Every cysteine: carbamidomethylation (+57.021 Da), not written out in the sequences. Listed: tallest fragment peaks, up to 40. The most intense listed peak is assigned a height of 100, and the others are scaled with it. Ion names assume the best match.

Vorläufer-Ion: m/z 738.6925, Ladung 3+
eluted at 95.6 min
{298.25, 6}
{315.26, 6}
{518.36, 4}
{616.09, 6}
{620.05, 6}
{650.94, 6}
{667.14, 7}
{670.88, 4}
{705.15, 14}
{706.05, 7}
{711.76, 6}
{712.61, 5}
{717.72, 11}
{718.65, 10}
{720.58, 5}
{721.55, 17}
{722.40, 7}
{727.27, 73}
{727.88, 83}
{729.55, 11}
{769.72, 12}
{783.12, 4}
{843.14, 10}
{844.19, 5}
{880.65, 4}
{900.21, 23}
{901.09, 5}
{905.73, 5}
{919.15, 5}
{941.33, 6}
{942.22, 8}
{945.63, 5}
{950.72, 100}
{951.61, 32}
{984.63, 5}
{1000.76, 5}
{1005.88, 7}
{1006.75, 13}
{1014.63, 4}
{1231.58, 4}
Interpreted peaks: {"y(4)": 518.36, "y(10)^2+": 620.05, "y(12)^2+": 705.15, "y(13)^2+": 769.72, "y(14)^2+": 843.14, "y(15)^2+": 900.21, "y(16)^2+": 950.72, "y(17)^2+": 1014.63, "b(2)": 315.26, "b(2)-17": 298.25}
Top candidate: WQTNFEGLEQYTAKPM[Oxidation]VR
Certainty: 99%
Molecular formula: C99H148N26O30S
Calculated monoisotopic mass: 2213.0575 Da
Error: -0.8 ppm
Share of listed intensity explained: 33%
Cleavages seen: 8 of 17
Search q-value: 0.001
Order not fixed by the main ion series: G7-L8, E9-K14, P15-R18

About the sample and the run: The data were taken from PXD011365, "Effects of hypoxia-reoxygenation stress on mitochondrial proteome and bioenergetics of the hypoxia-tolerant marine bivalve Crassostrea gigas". The sample analysed here came from Magallana gigas. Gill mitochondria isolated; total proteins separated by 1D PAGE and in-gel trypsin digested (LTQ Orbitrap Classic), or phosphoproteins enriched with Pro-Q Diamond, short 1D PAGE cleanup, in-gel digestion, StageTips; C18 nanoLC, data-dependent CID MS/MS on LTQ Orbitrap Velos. Experimental condition: material: gill mitochondria; extract: phosphoprotein-enriched mitochondrial proteins. The proteins were cleaved with trypsin. Precursors were fragmented using CID. Fragments were measured at unit resolution, so match them within 0.5 m/z.